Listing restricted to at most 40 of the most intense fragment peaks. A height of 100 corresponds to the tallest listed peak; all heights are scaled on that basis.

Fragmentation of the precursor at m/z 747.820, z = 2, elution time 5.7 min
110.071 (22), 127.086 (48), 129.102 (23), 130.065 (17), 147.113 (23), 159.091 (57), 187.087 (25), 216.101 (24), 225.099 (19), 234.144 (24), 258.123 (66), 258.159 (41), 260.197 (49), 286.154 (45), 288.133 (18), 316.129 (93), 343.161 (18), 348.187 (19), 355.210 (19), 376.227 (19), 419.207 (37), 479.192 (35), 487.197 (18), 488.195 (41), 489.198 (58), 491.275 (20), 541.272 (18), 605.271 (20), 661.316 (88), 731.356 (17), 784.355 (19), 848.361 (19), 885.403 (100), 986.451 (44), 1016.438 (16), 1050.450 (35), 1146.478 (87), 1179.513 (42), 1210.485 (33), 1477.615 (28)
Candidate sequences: {"WEYMHSPSENSK": 0.99}
Modifications: none | Elemental formula: C65H91N17O22S | Calculated mass: 1493.6245 Da | Matched intensity: 39% | Backbone bonds with an ion: 7 of 11 | Observed mass: 1493.625 Da | Order not fixed by the main ion series: W1-E2, H5-S6, P7-E9
Explained peaks: {"110.071": "imm. H", "129.102": "y1-H2O", "147.113": "y1", "159.091": "imm. W", "234.144": "y2", "288.133": "a2", "316.129": "b2", "348.187": "y3", "479.192": "b3", "661.316": "y6", "885.403": "y8", "1016.438": "y9", "1179.513": "y10"}

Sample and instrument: Deep-scale proteomes of cell line models used in SARS-CoV-2 research (Calu-3, Caco-2, ACE2-transfected A549, Vero E6) and proteome changes upon viral infection of Vero E6 cells, reanalysed here. Cell lysate digested and fractionated offline (about 48 fractions); fractions analysed by LC-MS/MS on an Orbitrap Fusion Lumos, processed with MaxQuant. Proteolysis: trypsin. Recorded on Orbitrap Fusion Lumos.